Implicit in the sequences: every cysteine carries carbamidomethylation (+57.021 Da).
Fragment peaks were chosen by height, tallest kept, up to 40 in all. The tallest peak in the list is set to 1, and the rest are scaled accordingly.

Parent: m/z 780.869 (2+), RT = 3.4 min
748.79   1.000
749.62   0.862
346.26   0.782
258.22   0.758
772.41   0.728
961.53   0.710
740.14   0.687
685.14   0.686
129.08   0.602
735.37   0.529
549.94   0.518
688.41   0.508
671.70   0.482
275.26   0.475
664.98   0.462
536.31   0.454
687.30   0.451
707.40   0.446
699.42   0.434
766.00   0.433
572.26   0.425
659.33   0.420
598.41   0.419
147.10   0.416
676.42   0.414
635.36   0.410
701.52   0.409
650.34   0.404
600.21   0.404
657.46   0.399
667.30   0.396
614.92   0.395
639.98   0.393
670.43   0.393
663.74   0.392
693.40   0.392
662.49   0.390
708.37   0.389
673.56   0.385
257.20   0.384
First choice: M[Oxidation]ADEHGTDKTIAQK, 99%
PTMs: oxidation on M1
Calculated mass: 1559.7250 Da
Intensity explained: 26%
Bonds covered: 7 of 13
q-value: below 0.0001
From protein: Glycerol-3-phosphate acyltransferase (plsB, P58130)
Protein positions: 176-189
Annotation: 346.26 -> y3; 961.53 -> y9; 129.08 -> y1-H2O; 549.94 -> y10++; 688.41 -> y6; 275.26 -> y2; 707.40 -> y13++; 147.10 -> y1; 600.21 -> b5; 257.20 -> y2-H2O

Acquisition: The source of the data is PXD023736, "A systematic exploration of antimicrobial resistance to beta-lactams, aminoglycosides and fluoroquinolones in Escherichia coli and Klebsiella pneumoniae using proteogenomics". Organism: Escherichia coli. Sample details: material: cell pellet; medium: Mueller-Hinton II broth; time: overnight culture. The protease here was trypsin. The peptide ions were fragmented by HCD; the mass spectrometer was Orbitrap Fusion Lumos. Fragment m/z values are accurate only to about 0.5.